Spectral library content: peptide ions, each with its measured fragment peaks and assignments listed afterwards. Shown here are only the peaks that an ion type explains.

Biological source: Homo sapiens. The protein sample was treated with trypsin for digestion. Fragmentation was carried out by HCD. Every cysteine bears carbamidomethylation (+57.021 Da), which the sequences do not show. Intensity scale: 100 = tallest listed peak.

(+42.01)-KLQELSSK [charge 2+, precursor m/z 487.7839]
129.104 27 y1-H2O
130.089 7 y1-NH3
143.120 18 a1
147.115 20 y1
171.115 2 b1
201.127 4 internal LS
216.137 3 y2-H2O
234.148 18 y2
256.205 100 a2
258.112 7 internal QE
284.201 25 b2
321.182 25 y3
353.188 4 internal LQE-H2O
371.197 6 internal LQE
412.261 6 b3
434.267 19 y4
563.309 25 y5
673.362 15 y6-H2O
674.344 42 y6-NH3
691.371 60 y6
804.462 33 y7
Certainty: firm

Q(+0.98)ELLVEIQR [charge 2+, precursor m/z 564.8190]
175.119 20 y1
199.181 10 internal LL-CO
201.124 14 internal VE-CO
227.175 6 internal LL
229.118 10 internal VE
231.098 18 a2
241.082 12 b2-H2O
259.093 35 b2
286.151 5 y2-NH3
303.179 9 y2
354.167 24 b3-H2O
372.178 13 b3
416.263 20 y3
467.251 11 b4-H2O
527.295 4 y4-H2O
545.306 62 y4
644.374 100 y5
757.458 50 y6
870.544 27 y7
Certainty: firm

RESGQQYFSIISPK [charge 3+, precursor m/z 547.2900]
120.081 56 immonium F
129.103 14 y1-H2O
130.087 7 y1-NH3
136.076 100 immonium Y
147.113 15 y1
173.128 8 internal SI-CO
186.088 4 internal GQ
201.124 11 internal SI
226.155 6 y2-H2O
235.108 5 internal FS
244.166 47 y2
286.151 7 b2
314.207 4 internal SII
331.198 41 y3
373.184 8 b3
426.272 4 y4-H2O
430.205 27 b4
444.282 19 y4
530.271 17 a5
557.365 12 y5
558.264 48 b5
644.398 56 y6
658.325 15 a6
669.293 8 b6-NH3
686.322 80 b6
791.467 47 y7
832.356 6 b7-NH3
849.385 22 b7
954.532 17 y8
Certainty: good